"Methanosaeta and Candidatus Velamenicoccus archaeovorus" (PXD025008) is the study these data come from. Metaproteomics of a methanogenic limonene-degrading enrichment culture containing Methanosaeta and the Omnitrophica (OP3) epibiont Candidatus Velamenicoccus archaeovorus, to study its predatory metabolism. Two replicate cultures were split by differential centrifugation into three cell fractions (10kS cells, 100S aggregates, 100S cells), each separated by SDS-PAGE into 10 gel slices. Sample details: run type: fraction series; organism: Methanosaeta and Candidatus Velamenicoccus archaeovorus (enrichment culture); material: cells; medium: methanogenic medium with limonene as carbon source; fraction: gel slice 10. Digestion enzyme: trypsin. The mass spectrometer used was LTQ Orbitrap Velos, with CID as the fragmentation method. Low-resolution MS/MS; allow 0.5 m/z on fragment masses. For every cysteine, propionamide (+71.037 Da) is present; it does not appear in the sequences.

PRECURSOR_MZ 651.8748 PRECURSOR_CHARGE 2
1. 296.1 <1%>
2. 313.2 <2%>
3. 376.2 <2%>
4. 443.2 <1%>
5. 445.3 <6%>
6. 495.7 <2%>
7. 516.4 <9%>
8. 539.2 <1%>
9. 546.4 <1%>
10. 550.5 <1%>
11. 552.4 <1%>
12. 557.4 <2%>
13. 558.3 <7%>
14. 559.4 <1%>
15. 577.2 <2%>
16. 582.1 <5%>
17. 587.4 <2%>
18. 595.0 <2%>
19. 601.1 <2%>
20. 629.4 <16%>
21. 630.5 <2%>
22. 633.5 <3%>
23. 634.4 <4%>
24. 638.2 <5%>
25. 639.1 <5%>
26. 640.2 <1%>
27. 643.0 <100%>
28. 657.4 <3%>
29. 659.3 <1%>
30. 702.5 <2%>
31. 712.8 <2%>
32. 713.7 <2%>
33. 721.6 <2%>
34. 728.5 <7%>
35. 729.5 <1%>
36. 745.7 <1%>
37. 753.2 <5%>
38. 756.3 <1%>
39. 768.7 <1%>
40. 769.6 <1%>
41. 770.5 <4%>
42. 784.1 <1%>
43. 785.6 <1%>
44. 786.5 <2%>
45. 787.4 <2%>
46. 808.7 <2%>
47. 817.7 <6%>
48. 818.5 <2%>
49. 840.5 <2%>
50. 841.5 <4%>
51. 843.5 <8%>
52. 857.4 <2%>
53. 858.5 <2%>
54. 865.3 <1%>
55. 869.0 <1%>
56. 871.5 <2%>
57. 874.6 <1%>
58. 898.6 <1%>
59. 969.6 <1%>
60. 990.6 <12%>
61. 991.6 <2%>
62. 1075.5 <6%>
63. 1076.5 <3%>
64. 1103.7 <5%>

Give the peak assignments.
ion	m/z
y_5+	445.3
y_6+	516.4
y_7+	629.4
y_8+	728.5
y_9+	843.5
y_10+	990.6
y_11+	1103.7
b_7+	787.4
b_8+	858.5
b_5-H2O+	557.4
b_5-NH3+	558.3
b_6-NH3+	657.4
b_7-NH3+	770.5
b_8-NH3+	841.5
precursor-H2O++	643.0
b_5-NH3+ 13C	559.4
y_7+ 13C	630.5
y_8+ 13C	729.5
y_10+ 13C	991.6

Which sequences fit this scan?
QAIFDVLAGAVAK (prob. 99%)